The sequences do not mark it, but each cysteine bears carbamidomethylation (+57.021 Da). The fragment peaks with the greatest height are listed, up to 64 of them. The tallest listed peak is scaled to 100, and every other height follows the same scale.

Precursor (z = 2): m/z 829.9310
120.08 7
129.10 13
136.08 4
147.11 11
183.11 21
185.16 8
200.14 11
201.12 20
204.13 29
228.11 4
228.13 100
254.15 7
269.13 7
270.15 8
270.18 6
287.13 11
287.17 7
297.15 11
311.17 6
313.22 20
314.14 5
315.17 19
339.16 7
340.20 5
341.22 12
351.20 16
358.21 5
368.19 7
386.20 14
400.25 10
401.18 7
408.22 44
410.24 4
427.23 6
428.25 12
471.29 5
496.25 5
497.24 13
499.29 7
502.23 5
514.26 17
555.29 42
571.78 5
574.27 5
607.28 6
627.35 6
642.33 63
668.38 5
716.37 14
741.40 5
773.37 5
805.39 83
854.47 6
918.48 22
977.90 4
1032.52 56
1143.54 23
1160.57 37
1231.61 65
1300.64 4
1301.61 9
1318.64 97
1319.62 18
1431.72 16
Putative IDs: {"AGVISAQNIYSFGFGK": "99%"}
Formula: C77H115N19O22 | Error: +0.6 ppm | Explained intensity: 83% | Bonds covered: 13 of 15
What each peak is:
m/z 120.08: immonium F
m/z 129.10: y1-H2O
m/z 136.08: immonium Y
m/z 147.11: y1
m/z 183.11: int(IS-H2O)
m/z 200.14: a3
m/z 201.12: int(IS)
m/z 204.13: y2
m/z 228.13: b3
m/z 269.13: int(SAQ-H2O)
m/z 270.18: int(GVI)
m/z 287.13: int(SAQ)
m/z 313.22: a4
m/z 314.14: int(AQN)
m/z 341.22: b4
m/z 351.20: y3
m/z 400.25: a5
m/z 401.18: int(SAQN)
m/z 408.22: y4
m/z 410.24: b5-H2O
m/z 427.23: int(AQNI)
m/z 428.25: b5
m/z 471.29: a6
m/z 499.29: b6
m/z 555.29: y5
m/z 571.78: y10-H2O++
m/z 627.35: b7
m/z 642.33: y6
m/z 716.37: y13++
m/z 805.39: y7
m/z 854.47: b9
m/z 918.48: y8
m/z 1032.52: y9
m/z 1143.54: y10-NH3
m/z 1160.57: y10
m/z 1231.61: y11
m/z 1300.64: y12-H2O
m/z 1301.61: y12-NH3
m/z 1318.64: y12
m/z 1431.72: y13

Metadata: Fragment ions were generated by HCD. Origin: chemical peptide synthesis.